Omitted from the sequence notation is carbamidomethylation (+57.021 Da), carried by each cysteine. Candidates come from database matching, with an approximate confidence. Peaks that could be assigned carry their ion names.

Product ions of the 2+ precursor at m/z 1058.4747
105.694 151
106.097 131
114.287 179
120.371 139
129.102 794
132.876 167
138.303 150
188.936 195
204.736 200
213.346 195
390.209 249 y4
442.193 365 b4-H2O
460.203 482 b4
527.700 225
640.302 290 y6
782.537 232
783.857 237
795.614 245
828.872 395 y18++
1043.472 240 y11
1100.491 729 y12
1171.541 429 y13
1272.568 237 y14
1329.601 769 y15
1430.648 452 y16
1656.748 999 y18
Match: EDKSPETGTAGGSSTASYSAGR
Match confidence: good
Mods: none; Explained intensity: 64%; Cleavages seen: 9 of 21; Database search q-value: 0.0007; Stretches of unproven order: E1-S4, P5-E6, G12-A16, S17-Y18, S19-R22

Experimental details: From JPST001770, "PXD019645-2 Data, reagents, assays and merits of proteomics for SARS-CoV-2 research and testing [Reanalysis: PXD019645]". Digested with trypsin. The measurements were made on Orbitrap Fusion Lumos.